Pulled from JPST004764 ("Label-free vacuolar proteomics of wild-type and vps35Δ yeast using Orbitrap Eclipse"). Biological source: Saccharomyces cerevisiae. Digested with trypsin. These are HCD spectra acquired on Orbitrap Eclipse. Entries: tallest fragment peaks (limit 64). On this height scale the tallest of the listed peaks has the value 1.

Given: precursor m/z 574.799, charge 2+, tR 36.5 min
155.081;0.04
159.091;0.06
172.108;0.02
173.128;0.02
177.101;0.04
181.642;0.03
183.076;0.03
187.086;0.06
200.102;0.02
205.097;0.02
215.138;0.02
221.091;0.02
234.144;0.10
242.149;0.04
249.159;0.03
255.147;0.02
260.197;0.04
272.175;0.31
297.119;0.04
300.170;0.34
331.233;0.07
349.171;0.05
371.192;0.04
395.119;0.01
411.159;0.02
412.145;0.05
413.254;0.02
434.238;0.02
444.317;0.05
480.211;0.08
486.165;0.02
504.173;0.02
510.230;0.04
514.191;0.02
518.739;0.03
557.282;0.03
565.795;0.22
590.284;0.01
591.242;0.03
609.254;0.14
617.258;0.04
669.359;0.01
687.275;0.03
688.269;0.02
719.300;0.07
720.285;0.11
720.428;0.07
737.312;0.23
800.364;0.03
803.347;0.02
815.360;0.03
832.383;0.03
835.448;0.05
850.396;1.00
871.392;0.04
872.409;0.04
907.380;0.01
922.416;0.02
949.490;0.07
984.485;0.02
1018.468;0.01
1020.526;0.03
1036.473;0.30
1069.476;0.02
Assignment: QANDFEIALK - high, 99%
Modifications: none; Theoretical neutral mass: 1147.5873 Da; Share of listed intensity explained: 19%; Bond coverage: 7 of 9; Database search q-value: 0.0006; From protein: Inclusion body clearance protein IML2 (IML2, P47031); Location: 30-39; Neutral mass: 1147.583 Da; Order taken from the database: F5-E6, L9-K10
Identified fragments: a2 (172.108), b2-NH3 (183.076), b2 (200.102), y2 (260.197), b3-NH3 (297.119), y3 (331.233), b4-H2O (411.159), b4-NH3 (412.145), y4 (444.317), precursor-H2O++ (565.795), b6-H2O (687.275), y6 (720.428), y7 (835.448), b8-H2O (871.392), y8 (949.490), b9-H2O (984.485), y9 (1020.526)
Probable second peptide in the scan: IWLQEMDSK/2 at m/z 575.28, with y2 (234.144), b2 (300.170), y3 (349.171), b3 (413.254), y4 (480.211), y5 (609.254), y6 (737.312), y7 (850.396), y8 (1036.473)